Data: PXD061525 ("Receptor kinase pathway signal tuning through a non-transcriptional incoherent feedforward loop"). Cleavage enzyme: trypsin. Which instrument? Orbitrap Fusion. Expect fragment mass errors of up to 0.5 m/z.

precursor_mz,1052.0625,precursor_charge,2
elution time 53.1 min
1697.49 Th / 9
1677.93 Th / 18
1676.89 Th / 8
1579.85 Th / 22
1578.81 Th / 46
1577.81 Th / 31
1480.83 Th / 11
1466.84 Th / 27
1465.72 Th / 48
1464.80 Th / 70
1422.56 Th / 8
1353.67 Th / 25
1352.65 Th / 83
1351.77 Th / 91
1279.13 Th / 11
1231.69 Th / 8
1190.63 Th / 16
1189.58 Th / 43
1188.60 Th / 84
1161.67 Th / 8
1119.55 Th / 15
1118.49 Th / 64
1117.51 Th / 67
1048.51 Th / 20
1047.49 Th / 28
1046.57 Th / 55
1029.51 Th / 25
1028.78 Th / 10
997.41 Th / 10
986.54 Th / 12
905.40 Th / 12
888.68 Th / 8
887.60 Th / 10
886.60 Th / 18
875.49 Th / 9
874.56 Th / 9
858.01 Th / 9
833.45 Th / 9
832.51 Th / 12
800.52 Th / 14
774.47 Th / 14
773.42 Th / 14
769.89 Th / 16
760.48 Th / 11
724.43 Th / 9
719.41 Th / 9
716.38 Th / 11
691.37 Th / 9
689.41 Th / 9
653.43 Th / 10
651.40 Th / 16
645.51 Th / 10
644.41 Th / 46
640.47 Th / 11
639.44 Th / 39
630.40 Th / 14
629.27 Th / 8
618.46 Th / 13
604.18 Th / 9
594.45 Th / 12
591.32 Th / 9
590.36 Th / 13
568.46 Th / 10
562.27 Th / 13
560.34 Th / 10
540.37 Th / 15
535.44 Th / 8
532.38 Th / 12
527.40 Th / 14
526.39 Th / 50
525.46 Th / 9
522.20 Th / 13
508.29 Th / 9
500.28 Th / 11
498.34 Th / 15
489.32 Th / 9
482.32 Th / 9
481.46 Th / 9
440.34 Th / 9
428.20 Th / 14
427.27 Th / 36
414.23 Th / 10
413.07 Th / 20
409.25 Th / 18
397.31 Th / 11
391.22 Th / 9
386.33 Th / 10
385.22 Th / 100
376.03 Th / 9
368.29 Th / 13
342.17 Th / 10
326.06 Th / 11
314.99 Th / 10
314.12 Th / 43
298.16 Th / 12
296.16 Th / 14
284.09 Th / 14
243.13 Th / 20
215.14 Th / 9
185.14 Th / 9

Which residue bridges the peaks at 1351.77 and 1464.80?
Observed 113.03, residue mass 113.08, matched to leucine or isoleucine (L/I).

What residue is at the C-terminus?
Arginine, i.e. R.

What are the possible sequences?
ELALVILYAAC[Carbamidomethyl]LEGSDPIR [very strong, 99%]

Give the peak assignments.
y3 at 385.22, y4 at 500.28, y6 at 644.41, y7 at 773.42, y9 at 1046.57, y10 at 1117.51, y11 at 1188.60, y12 at 1351.77, y13 at 1464.80, y14 at 1577.81, y15 at 1676.89, b2 at 243.13, b3 at 314.12, b4 at 427.27, b5 at 526.39, b6 at 639.44, b9 at 986.54, y3-NH3 at 368.29, y9-NH3 at 1029.51, b3-H2O at 296.16, b4-H2O at 409.25, b5-H2O at 508.29, a2 at 215.14, a5 at 498.34, y8 or y16-H2O 2+ at 886.60, y3 iso1 at 386.33, b4 iso1 at 428.20, b5 iso1 at 527.40, b6 iso1 at 640.47, y6 iso1 at 645.51, y9 iso1 at 1047.49, y11 iso1 at 1189.58, y12 iso1 at 1352.65, y13 iso1 at 1465.72

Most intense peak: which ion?
The peak at m/z 385.22 belongs to y3, i.e. the last 3 residues (PIR), charge 1+.

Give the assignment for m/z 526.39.
m/z 526.39 represents b5, namely the first 5 residues (ELALV), charge 1+.

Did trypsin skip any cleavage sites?
None present.

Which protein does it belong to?
NusB/RsmB/TIM44 domain-containing protein (At4g26370, A0A654FSY8), residues 102 to 120 (shared; other genes: 1).